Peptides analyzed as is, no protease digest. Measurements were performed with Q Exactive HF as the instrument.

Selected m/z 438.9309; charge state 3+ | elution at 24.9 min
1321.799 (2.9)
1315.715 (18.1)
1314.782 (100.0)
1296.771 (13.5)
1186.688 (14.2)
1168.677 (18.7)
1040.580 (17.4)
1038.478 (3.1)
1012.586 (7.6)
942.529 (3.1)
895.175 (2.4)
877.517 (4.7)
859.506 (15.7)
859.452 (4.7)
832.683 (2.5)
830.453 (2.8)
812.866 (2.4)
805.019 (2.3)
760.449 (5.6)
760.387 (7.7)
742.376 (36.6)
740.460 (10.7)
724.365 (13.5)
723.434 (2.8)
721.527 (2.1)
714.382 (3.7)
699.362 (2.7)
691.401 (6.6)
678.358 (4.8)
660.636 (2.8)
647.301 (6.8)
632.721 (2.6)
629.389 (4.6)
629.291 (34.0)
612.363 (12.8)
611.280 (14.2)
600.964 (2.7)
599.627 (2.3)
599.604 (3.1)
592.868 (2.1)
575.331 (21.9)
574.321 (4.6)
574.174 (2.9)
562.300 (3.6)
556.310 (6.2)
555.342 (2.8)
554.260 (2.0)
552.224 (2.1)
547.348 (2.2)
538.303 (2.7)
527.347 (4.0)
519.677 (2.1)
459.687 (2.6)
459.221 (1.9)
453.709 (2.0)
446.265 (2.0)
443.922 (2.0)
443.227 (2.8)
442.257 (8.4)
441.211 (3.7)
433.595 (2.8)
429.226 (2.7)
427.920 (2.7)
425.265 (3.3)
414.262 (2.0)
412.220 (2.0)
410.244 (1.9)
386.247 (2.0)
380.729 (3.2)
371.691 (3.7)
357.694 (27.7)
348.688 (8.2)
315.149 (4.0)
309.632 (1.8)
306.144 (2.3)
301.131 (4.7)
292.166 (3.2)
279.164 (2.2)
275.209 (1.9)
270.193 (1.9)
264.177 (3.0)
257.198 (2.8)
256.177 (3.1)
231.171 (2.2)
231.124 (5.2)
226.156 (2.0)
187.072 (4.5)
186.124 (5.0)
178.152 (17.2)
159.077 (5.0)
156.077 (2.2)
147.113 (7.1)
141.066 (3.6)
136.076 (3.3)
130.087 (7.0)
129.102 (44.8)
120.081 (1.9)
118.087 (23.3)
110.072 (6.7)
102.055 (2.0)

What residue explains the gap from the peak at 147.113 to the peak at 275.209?
The spacing of 128.096 matches lysine (K), whose residue mass is 128.095.

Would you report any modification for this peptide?
No, none.

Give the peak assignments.
- 147.11: y1
- 275.21: y2
- 575.33: y4
- 760.45: y6
- 380.73: y6²⁺
- 256.18: b2
- 442.26: b3
- 555.34: b4
- 612.36: b5
- 740.46: b6
- 877.52: b7
- 1040.58: b8
- 1168.68: b9
- 129.10: y1-H2O
- 130.09: y1-NH3
- 257.20: y2-H2O
- 120.08: b2-NH3²⁺
- 723.43: b6-NH3
- 859.51: b7-H2O
- 414.26: a3
- 527.35: a4
- 1012.59: a8
- 1314.78: precursor
- 429.23: int KHY
- 110.07: imm. H
- 136.08: imm. Y

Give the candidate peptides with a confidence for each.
{"RVWLGKHYKK": "99%"}

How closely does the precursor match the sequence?
The mass error is -0.9 ppm, as the calculated m/z is 438.9313.